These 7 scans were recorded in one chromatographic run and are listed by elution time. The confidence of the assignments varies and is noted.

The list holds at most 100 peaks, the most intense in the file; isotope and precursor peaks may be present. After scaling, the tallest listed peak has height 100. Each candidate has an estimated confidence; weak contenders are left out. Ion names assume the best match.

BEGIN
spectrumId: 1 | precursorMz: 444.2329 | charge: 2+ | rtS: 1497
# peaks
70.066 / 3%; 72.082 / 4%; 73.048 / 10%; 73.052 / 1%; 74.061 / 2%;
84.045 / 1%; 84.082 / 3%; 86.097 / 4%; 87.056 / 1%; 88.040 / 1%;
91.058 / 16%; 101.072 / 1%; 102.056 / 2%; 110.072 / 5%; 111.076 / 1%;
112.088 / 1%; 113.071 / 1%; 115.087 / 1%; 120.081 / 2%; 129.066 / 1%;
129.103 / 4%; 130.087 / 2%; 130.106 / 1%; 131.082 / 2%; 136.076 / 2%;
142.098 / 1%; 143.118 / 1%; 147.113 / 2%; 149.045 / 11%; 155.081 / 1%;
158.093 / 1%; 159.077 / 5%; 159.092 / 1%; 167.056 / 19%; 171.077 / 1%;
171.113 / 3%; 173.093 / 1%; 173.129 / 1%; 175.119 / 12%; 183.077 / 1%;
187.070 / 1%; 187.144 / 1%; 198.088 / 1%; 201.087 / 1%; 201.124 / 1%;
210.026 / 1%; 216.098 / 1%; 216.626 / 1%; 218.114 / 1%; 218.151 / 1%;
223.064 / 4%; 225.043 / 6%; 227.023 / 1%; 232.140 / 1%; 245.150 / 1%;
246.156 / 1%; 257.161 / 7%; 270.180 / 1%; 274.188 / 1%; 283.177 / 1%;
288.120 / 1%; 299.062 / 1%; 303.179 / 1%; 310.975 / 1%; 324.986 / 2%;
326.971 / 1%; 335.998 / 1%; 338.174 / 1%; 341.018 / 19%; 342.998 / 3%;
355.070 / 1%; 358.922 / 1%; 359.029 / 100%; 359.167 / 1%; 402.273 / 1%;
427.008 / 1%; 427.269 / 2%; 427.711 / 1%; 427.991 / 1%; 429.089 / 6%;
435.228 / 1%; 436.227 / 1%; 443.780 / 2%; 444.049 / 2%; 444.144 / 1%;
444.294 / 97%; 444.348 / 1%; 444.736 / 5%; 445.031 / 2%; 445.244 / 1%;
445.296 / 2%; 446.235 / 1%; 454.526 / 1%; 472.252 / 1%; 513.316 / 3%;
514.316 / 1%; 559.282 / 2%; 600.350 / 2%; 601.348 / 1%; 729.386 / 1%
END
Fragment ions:
P immonium	70.066
a1	74.061
E-H2O immonium	84.045
L/I immonium	86.097
Q immonium	101.072
E immonium	102.056
R-NH3 immonium	112.088
a2	131.082
y1-NH3	158.093
b2	159.077
y1	175.119
y4++	257.161
b3	288.120
y2	303.179
precursor-H2O++	435.228
y4	513.316
y4 isotope	514.316
y5	600.350
y5 isotope	601.348
y6	729.386
Match: TGESPLQR [probable, 90%]
Modified residues: none
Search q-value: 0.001
Protein's organism: Ectocarpus siliculosus

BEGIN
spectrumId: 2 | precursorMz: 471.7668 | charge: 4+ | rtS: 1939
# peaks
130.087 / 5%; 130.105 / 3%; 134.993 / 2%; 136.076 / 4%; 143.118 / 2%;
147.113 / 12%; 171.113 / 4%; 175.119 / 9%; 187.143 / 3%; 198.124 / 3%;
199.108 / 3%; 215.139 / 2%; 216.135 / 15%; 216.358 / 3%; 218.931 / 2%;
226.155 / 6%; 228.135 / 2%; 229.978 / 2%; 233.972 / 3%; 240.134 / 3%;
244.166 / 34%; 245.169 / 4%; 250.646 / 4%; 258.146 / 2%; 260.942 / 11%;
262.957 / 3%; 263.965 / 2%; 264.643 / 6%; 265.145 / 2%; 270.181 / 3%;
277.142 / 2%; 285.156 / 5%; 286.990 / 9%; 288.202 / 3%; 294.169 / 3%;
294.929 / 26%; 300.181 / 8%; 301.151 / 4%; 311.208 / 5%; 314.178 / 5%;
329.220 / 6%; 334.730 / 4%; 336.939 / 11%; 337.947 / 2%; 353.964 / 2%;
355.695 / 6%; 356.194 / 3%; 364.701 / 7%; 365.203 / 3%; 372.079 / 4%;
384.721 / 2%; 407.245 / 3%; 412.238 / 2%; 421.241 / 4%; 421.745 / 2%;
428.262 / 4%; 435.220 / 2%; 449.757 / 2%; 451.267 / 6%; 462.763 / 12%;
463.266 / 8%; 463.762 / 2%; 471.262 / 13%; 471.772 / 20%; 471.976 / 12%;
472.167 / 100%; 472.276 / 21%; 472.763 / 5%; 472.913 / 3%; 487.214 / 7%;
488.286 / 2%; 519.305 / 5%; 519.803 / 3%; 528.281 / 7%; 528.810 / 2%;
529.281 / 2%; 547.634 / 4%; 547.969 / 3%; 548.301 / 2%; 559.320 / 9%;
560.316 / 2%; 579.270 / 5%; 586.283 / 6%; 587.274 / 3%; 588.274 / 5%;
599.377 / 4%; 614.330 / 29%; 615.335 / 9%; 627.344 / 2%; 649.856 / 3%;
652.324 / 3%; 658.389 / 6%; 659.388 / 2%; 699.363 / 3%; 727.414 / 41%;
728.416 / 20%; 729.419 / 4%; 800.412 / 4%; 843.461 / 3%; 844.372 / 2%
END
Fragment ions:
y1-NH3	130.087
y1	147.113
y2-H2O	226.155
y2	244.166
y2 isotope	245.169
b4++	264.643
b4++ isotope	265.145
int LVG	270.181
b2-NH3	277.142
b2	294.169
int KGD	301.151
b5++	314.178
b6-H2O++	355.695
b6-H2O++ isotope	356.194
b6++	364.701
b6++ isotope	365.203
b7-H2O++	412.238
b7++	421.241
b7++ isotope	421.745
int HVTL	451.267
b8-H2O++	462.763
b8-H2O++ isotope	463.266
b9-H2O++	519.305
b9-H2O++ isotope	519.803
b4	528.281
b4 isotope	529.281
b15+++	547.634
b15+++ isotope	547.969
b15+++ 2nd isotope	548.301
b5	627.344
Match: HRPHVTLTLVGEKGDPK [secure, 99%]
Modified residues: none
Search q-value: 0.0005
Protein's organism: Ectocarpus siliculosus

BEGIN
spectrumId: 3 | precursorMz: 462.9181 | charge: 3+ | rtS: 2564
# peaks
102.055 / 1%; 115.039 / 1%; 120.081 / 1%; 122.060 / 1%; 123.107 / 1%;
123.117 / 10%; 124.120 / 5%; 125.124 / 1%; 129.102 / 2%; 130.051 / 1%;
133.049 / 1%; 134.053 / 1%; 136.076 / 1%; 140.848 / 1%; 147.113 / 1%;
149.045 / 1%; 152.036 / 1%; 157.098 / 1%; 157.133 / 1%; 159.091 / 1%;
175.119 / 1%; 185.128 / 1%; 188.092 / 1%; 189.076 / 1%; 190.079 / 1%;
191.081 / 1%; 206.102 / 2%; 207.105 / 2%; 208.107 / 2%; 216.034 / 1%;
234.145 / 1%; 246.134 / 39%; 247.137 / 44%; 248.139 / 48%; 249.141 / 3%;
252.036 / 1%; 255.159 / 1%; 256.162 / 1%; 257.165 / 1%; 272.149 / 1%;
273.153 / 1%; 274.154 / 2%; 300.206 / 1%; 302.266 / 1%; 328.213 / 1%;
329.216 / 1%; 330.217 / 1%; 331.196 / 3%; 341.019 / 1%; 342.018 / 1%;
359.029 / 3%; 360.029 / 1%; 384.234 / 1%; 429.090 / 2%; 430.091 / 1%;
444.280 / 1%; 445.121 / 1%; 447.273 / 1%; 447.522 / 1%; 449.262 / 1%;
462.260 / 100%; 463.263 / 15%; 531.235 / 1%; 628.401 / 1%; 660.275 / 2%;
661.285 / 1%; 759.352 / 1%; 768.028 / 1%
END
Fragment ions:
E immonium	102.055
y1-H2O	129.102
y1	147.113
y3-H2O++	157.098
y2	234.145
y3	331.196
y4	444.280
b4	531.235
y6	628.401
b5	660.275
b5 isotope	661.285
Match: RVC(+57.02)DEVAIIPSK [probable, 90%]
Modified residues: carbamidomethylation on C3
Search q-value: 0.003
Protein's organism: Ectocarpus siliculosus

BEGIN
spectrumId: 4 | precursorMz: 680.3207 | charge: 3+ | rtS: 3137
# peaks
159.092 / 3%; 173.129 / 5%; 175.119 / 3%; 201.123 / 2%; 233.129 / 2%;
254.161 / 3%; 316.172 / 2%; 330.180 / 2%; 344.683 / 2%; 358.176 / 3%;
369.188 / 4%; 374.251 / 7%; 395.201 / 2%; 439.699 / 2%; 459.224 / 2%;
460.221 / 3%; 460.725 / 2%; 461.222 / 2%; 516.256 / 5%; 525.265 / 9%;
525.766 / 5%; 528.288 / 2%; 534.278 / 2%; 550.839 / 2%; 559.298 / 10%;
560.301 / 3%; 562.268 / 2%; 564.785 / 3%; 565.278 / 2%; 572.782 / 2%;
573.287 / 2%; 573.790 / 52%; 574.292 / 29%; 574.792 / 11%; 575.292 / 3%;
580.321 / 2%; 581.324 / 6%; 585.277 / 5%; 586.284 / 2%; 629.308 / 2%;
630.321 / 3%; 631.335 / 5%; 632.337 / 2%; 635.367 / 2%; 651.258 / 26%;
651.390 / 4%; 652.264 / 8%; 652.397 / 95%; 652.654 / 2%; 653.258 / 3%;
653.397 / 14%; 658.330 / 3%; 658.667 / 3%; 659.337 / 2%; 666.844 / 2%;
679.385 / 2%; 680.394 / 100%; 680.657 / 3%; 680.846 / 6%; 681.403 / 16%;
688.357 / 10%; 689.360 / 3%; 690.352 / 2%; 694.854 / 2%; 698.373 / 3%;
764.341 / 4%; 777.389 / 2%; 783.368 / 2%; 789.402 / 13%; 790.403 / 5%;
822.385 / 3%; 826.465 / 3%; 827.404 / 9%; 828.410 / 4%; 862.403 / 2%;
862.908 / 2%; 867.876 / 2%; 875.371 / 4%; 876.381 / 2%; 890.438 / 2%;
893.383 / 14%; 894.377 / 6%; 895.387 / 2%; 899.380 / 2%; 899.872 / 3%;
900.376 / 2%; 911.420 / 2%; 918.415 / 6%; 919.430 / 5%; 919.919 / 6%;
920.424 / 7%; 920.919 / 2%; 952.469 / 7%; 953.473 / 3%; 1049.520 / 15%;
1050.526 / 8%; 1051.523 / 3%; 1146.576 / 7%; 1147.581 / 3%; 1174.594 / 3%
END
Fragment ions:
a2	173.129
y1	175.119
b2	201.123
y12++	783.368
y14++	862.403
y14++ isotope	862.908
y15++	919.919
y15++ isotope	920.424
y15++ 2nd isotope	920.919
Match: SLDSAESTREFEVFEHR [probable, 90%]
Modified residues: none
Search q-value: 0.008
Protein's organism: Ectocarpus siliculosus

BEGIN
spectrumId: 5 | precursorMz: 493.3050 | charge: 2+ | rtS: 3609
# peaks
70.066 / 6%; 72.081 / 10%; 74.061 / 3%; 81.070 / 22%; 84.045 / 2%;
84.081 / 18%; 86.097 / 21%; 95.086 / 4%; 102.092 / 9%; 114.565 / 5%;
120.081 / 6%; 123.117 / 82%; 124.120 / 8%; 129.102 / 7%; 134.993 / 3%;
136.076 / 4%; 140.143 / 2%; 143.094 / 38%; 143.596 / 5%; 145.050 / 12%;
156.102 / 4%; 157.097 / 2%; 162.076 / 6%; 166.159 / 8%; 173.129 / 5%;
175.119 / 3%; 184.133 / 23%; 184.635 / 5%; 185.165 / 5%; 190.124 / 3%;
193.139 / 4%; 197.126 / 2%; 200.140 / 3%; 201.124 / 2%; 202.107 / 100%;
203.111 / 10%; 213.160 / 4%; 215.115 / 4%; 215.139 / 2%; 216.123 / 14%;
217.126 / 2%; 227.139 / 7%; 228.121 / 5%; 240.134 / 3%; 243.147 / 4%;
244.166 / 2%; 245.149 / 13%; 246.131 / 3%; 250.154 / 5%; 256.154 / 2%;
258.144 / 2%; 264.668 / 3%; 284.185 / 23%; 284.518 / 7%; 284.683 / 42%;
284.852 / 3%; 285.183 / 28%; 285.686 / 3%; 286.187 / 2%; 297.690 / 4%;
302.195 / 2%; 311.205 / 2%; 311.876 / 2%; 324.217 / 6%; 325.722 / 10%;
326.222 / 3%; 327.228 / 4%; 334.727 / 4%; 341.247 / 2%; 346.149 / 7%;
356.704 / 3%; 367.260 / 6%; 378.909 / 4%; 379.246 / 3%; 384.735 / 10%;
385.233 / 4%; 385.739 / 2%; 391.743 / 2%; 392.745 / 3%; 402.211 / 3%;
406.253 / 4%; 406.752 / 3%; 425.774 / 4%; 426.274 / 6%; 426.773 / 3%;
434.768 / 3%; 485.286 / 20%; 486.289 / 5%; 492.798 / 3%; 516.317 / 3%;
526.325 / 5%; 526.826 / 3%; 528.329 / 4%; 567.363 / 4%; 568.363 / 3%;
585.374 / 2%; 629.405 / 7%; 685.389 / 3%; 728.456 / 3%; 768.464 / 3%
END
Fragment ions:
V immonium	72.081
T immonium	74.061
E-H2O immonium	84.045
L/I immonium	86.097
a2	129.102
b2	157.097
y1	175.119
b3-H2O	240.134
b3	258.144
y7-H2O++	406.253
y7-H2O++ isotope	406.752
y8-H2O++	434.768
y4	516.317
y5	629.405
y6	728.456
Match: VGTVLELVR [probable, 90%]
Modified residues: none
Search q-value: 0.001
Protein's organism: Ectocarpus siliculosus

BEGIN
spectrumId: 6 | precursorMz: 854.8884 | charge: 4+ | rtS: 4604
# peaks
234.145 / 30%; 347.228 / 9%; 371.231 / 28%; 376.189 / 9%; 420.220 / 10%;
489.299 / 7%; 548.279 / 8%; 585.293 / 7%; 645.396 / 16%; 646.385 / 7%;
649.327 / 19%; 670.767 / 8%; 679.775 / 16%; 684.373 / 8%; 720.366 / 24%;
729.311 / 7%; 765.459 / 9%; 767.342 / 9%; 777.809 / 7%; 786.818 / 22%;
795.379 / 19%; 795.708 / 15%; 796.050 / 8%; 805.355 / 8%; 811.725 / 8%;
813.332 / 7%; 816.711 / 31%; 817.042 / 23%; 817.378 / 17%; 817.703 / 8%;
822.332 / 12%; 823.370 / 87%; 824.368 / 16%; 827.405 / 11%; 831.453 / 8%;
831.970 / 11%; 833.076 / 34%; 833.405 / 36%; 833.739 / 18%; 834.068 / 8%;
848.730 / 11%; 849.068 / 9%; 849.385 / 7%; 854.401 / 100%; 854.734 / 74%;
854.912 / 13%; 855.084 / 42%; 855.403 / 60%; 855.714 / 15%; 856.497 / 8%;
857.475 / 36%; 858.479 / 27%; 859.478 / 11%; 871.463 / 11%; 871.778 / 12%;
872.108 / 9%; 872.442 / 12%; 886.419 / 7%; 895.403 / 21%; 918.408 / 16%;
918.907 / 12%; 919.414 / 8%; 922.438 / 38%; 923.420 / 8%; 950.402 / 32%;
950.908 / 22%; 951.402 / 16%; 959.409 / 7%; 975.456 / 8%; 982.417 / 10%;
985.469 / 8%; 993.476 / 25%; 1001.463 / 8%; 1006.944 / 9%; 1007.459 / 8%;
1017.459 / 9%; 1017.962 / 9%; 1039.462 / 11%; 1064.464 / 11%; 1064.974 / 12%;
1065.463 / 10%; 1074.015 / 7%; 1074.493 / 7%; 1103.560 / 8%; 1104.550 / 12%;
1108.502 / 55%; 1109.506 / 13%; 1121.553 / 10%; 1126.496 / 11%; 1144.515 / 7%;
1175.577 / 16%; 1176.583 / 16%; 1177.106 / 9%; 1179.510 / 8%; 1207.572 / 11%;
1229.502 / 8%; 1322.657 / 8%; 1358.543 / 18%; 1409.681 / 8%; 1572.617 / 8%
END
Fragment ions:
y2	234.145
y7-NH3	822.332
y17-CH4SO++	918.408
y17-CH4SO++ isotope	918.907
y17-CH4SO++ 2nd isotope	919.414
y17++	950.402
y17++ isotope	950.908
y17++ 2nd isotope	951.402
y18++	1006.944
y19++	1064.464
y19++ isotope	1064.974
Match: GMPTSLWVSTTQDLGDDM(+15.99)TANLRADM(+15.99)DIDSK [uncertain, 60%]; else something else [uncertain, 40%]

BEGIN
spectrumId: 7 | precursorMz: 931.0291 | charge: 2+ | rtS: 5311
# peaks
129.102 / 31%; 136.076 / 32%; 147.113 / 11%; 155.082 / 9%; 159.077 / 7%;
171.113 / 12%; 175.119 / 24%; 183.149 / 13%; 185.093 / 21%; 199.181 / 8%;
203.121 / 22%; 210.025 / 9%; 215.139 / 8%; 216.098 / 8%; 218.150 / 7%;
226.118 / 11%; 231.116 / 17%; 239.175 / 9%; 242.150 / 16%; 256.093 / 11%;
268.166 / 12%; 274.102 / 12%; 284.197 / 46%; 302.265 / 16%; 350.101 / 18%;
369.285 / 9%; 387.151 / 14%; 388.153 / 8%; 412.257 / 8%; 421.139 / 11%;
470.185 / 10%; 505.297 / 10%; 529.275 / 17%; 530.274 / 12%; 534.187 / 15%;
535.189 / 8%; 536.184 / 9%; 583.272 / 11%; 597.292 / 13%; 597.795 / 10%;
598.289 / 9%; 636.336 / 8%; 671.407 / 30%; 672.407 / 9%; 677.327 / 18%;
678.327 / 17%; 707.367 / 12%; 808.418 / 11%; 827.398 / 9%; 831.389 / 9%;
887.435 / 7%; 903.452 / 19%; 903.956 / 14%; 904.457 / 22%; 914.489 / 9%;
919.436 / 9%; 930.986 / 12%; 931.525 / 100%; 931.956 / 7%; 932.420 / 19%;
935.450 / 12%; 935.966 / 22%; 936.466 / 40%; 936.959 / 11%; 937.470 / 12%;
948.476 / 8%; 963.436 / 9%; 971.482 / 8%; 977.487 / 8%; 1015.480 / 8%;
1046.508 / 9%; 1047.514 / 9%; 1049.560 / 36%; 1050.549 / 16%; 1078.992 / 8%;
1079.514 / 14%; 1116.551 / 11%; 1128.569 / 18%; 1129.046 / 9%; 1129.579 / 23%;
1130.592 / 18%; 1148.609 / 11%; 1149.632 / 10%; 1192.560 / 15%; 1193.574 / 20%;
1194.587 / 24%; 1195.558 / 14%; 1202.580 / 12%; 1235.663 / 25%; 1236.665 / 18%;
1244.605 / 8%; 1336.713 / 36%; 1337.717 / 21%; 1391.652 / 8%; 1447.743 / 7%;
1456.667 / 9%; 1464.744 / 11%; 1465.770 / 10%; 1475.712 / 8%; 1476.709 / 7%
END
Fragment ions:
y1-H2O	129.102
y1	147.113
b2	171.113
y2	218.150
b3	284.197
int GLLQ	412.257
y5	505.297
y6	636.336
y7	707.367
y8	808.418
y9	936.466
y9 isotope	937.470
y10	1049.560
y12	1235.663
y12 isotope	1236.665
y13	1336.713
y13 isotope	1337.717
y14-NH3	1447.743
Match: IGLLQTSVIQTAMSTVAK [secure, 99%]
Modified residues: none
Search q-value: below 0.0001
Protein's organism: Ectocarpus siliculosus

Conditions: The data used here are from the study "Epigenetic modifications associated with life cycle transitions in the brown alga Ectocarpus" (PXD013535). Source organism: Ectocarpus siliculosus. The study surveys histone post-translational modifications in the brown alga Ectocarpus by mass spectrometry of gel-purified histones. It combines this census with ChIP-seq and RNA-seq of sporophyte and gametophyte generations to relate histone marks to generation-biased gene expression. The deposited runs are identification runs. Digestion protease: trypsin. Peptides were fragmented with HCD and the spectra were recorded on Q Exactive HF-X.